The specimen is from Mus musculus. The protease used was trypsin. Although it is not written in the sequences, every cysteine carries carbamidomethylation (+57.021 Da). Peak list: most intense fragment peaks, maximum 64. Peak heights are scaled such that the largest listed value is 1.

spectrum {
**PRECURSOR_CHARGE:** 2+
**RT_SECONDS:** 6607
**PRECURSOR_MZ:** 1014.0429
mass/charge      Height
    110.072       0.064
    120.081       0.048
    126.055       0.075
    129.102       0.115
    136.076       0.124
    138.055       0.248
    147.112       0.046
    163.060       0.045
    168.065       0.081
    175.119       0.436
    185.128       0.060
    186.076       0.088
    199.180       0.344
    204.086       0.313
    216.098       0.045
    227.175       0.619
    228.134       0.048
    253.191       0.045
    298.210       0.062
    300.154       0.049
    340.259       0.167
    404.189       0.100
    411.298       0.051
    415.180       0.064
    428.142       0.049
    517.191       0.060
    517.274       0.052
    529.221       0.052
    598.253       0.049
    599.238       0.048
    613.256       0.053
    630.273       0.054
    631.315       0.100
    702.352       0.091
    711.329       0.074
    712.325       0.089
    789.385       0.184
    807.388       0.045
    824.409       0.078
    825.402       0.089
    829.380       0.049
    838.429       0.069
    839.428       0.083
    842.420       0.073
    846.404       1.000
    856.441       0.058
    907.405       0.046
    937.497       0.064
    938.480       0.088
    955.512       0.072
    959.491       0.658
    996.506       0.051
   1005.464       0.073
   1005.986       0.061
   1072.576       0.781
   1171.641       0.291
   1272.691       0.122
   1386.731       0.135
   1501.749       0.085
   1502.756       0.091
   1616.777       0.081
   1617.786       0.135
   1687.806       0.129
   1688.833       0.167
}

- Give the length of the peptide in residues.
  19 residues.

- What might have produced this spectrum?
  1. LLIADDNTVIIGSANINDR, 0.99

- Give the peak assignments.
  175.119 y1; 404.189 y3; 517.274 y4; 631.315 y5; 702.352 y6; 789.385 y7; 846.404 y8; 959.491 y9; 1072.576 y10; 1171.641 y11; 1272.691 y12; 1386.731 y13; 1501.749 y14; 1616.777 y15; 227.175 b2; 340.259 b3; 411.298 b4; 856.441 b8; 955.512 b9; 829.380 y8-NH3; 838.429 b8-H2O; 937.497 b9-H2O; 938.480 b9-NH3; 199.180 a2; 185.128 internal-IA; 216.098 internal-NT; 228.134 internal-NI; 298.210 internal-LIA; 300.154 internal-IAD; 415.180 internal-IADD; 1502.756 y14 isotope; 1617.786 y15 isotope

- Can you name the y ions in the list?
  y1, y3, y4, y5, y6, y7, y8, y9, y10, y11, y12, y13, y14 and y15.

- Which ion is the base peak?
  That peak, m/z 846.404, is y8: the last 8 residues (GSANINDR), charge 1+.